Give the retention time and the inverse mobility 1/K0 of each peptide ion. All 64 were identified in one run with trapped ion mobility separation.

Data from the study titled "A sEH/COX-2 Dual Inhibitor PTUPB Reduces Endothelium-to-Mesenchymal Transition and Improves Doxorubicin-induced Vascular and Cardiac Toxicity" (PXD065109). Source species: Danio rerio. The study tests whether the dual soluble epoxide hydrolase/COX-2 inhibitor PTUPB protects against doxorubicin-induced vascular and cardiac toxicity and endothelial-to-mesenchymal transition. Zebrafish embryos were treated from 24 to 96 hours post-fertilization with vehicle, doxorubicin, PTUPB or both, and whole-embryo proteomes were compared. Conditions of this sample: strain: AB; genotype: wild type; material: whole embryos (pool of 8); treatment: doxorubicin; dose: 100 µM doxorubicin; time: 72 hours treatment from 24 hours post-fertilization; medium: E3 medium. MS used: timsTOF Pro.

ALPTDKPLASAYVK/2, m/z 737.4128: 67.8 min, 1/K0 1.005
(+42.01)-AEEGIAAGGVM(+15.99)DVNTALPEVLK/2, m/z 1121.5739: 60.3 min, 1/K0 1.346
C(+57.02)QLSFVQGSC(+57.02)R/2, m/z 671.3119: 60.0 min, 1/K0 0.911
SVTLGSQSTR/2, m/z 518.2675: 22.2 min, 1/K0 0.822
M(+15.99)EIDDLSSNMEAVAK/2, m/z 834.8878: 58.6 min, 1/K0 1.034
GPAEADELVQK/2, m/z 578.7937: 56.4 min, 1/K0 0.849
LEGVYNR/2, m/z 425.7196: 23.0 min, 1/K0 0.763
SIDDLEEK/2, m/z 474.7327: 25.1 min, 1/K0 0.806
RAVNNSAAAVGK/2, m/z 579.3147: 17.6 min, 1/K0 0.847
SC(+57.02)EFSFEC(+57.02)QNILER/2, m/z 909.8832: 67.0 min, 1/K0 1.083
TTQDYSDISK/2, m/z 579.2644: 22.2 min, 1/K0 0.858
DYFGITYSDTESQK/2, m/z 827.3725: 61.0 min, 1/K0 1.009
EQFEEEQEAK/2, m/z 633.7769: 21.5 min, 1/K0 0.902
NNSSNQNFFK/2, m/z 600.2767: 27.5 min, 1/K0 0.850
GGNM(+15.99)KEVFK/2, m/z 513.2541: 18.8 min, 1/K0 0.815
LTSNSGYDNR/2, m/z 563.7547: 18.4 min, 1/K0 0.850
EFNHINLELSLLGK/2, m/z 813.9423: 68.9 min, 1/K0 1.066
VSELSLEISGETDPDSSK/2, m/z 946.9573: 61.5 min, 1/K0 1.088
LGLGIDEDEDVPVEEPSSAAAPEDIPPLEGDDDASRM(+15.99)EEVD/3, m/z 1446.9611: 66.6 min, 1/K0 1.136
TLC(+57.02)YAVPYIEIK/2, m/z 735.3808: 67.4 min, 1/K0 0.978
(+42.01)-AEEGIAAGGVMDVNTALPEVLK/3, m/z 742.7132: 66.2 min, 1/K0 0.980
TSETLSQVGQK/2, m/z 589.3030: 23.0 min, 1/K0 0.863
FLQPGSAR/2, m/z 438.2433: 25.2 min, 1/K0 0.762
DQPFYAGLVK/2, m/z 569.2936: 67.0 min, 1/K0 0.852
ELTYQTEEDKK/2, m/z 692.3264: 21.6 min, 1/K0 0.944
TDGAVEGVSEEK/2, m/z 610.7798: 21.6 min, 1/K0 0.865
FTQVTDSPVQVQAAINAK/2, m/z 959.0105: 61.4 min, 1/K0 1.124
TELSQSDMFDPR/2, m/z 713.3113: 62.6 min, 1/K0 0.945
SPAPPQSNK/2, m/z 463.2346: 16.2 min, 1/K0 0.754
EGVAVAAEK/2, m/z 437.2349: 21.5 min, 1/K0 0.757
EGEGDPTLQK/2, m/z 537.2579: 20.6 min, 1/K0 0.809
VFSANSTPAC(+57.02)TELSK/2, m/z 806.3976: 57.7 min, 1/K0 1.013
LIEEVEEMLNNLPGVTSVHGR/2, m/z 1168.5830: 68.6 min, 1/K0 1.274
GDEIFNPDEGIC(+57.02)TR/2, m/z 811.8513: 62.6 min, 1/K0 1.009
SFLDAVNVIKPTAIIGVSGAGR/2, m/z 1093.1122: 68.7 min, 1/K0 1.274
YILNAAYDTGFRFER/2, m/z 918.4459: 68.4 min, 1/K0 1.133
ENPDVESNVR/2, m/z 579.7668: 21.9 min, 1/K0 0.868
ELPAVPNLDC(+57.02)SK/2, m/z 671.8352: 64.0 min, 1/K0 0.915
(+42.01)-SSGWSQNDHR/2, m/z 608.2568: 21.6 min, 1/K0 0.879
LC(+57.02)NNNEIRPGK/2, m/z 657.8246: 20.5 min, 1/K0 0.917
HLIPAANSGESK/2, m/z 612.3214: 23.0 min, 1/K0 0.899
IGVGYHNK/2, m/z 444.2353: 20.3 min, 1/K0 0.779
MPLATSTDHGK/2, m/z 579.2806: 21.9 min, 1/K0 0.864
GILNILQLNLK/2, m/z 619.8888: 69.1 min, 1/K0 0.926
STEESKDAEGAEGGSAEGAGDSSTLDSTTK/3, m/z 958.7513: 60.5 min, 1/K0 0.937
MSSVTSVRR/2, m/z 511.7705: 20.3 min, 1/K0 0.832
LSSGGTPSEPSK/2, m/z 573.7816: 19.8 min, 1/K0 0.825
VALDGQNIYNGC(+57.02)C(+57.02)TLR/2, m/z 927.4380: 61.2 min, 1/K0 1.063
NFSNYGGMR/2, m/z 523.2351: 59.1 min, 1/K0 0.807
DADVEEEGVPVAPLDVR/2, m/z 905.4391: 64.2 min, 1/K0 1.070
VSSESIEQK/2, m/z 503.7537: 19.7 min, 1/K0 0.815
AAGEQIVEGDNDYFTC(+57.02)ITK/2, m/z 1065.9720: 64.2 min, 1/K0 1.170
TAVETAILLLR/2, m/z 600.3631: 68.1 min, 1/K0 0.946
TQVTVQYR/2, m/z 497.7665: 24.7 min, 1/K0 0.814
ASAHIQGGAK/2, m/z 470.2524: 2.6 min, 1/K0 0.767
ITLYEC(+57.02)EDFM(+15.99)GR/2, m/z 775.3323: 64.2 min, 1/K0 0.986
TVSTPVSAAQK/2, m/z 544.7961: 23.1 min, 1/K0 0.830
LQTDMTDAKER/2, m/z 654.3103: 21.6 min, 1/K0 0.939
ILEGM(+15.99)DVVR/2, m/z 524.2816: 59.6 min, 1/K0 0.820
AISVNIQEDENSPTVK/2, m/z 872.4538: 57.8 min, 1/K0 1.058
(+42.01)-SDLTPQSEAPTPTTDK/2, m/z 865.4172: 35.1 min, 1/K0 1.030
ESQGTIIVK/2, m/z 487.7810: 25.7 min, 1/K0 0.804
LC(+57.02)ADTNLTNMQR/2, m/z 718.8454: 57.7 min, 1/K0 0.960
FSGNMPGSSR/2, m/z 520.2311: 23.4 min, 1/K0 0.790